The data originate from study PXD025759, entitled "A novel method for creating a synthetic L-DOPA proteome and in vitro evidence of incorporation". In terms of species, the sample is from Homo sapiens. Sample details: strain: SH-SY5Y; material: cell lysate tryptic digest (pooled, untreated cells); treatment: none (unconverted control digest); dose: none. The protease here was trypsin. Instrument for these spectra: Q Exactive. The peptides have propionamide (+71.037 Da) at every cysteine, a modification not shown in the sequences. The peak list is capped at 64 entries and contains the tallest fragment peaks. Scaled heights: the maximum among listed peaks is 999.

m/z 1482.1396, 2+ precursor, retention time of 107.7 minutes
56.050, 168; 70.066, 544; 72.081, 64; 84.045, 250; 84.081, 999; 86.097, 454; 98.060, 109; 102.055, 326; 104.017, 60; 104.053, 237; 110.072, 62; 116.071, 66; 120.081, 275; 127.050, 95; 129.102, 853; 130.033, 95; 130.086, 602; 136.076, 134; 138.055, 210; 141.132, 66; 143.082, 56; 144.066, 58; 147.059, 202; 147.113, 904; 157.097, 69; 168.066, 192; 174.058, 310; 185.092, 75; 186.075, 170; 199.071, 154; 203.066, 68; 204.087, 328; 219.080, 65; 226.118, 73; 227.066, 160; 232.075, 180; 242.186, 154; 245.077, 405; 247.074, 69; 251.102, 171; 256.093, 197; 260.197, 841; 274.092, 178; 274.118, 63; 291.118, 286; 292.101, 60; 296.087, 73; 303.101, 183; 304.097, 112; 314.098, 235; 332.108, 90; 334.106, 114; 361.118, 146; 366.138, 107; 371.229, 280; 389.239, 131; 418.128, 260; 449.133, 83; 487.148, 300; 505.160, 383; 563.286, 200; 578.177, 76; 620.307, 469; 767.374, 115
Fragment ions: 70.066: imm. P; 84.045: imm. E-H2O; 84.081: imm. K-NH3; 86.097: imm. L/I; 102.055: imm. E; 104.053: imm. M; 120.081: imm. F; 129.102: y1-H2O; 130.086: y1-NH3; 136.076: imm. Y; 147.113: y1; 157.097: int SP-CO; 174.058: b1; 185.092: int SP; 203.066: int DS; 219.080: int SM; 226.118: int PQ; 227.066: int ED-H2O; 232.075: int GC; 242.186: y2-H2O; 245.077: int ED; 247.074: int MD; 260.197: y2; 303.101: b2; 304.097: int CE; 314.098: int EDS-H2O; 332.108: int EDS; 334.106: int DSM; 361.118: int GCE; 371.229: y3-H2O; 389.239: y3; 418.128: b3; 449.133: int DSMD; 487.148: b4-H2O; 505.160: b4; 563.286: y4; 620.307: y5; 767.374: y6
Peptide call: (ac)-MEDSMDMDMSPLRPQNYLFGCELK
Match confidence: 0.90
Mass error: -1.1 ppm
Explained intensity: 77%
Bonds covered: 10 of 23
Protein's organism: Homo sapiens
Measured neutral mass: 2962.265 Da